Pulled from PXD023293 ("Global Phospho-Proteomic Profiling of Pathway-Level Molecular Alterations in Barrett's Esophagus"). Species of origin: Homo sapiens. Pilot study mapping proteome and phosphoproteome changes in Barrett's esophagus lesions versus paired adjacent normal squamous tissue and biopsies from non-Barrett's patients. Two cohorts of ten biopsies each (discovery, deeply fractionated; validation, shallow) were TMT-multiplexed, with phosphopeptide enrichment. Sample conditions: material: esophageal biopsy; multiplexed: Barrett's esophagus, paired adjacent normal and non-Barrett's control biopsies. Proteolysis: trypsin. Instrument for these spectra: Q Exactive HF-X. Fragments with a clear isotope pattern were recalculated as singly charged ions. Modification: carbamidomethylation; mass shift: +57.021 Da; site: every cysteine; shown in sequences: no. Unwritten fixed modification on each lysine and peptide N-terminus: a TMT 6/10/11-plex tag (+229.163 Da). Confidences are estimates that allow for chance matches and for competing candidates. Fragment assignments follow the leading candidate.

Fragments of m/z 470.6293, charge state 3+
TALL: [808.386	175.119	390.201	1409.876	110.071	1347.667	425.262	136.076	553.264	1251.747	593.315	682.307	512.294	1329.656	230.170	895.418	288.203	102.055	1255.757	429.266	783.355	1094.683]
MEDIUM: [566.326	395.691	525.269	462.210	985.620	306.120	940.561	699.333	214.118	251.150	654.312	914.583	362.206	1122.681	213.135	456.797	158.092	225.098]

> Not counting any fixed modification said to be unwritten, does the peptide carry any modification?
Modifications to report: none.

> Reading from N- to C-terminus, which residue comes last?
R, arginine.

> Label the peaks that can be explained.
175.12 = y1, 288.20 = y2, 425.26 = y3, 213.14 = y3²⁺, 914.58 = b4, 985.62 = b5, 1122.68 = b6, 158.09 = y1-NH3, 1094.68 = a6, 1409.88 = prec, 110.07 = imm. H, 230.17 = intact tag

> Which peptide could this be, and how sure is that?
AKQQAHLR
Estimated confidence: highly likely

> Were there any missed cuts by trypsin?
1, after K2.